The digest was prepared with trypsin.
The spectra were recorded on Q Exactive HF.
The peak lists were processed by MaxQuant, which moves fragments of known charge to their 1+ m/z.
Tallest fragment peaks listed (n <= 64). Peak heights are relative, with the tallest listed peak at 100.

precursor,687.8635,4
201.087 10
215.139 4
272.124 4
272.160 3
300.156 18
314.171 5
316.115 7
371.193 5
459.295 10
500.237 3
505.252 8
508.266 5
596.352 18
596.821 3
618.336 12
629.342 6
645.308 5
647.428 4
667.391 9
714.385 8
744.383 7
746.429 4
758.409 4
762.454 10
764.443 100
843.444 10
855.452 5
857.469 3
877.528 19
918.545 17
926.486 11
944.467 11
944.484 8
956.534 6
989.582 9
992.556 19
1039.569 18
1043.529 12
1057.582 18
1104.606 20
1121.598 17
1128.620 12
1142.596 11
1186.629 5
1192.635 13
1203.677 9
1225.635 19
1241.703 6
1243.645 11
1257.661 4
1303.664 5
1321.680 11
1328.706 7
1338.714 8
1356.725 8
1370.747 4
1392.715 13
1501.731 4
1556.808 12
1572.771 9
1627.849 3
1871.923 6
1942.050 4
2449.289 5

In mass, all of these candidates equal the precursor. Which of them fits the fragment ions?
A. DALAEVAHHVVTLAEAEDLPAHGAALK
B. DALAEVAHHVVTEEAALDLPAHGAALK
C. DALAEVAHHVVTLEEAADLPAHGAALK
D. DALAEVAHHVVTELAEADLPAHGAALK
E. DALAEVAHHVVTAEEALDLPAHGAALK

(A)
Matching b and y ions: 25 for A, 18 for B, 19 for C, 20 for D and 17 for E.

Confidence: 99%
Labelled peaks:
459.30,y5
596.35,y6
667.39,y7
764.44,y8
877.53,y9
992.56,y10
1121.60,y11
1192.64,y12
596.82,y12++
1321.68,y13
1392.72,y14
1942.05,y19
2449.29,y24
300.16,b3
371.19,b4
500.24,b5
944.47,b9
1043.53,b10
1142.60,b11
1243.65,b12
1356.73,b13
714.39,b14++
1556.81,b15
1627.85,b16
1871.92,b18
1303.66,y13-H2O
1225.64,b12-H2O
1338.71,b13-H2O
272.16,a3
201.09,int. AE
215.14,int. TL
272.12,int. AEA
314.17,int. LAE
316.12,int. AED
505.25,int. PAHGAA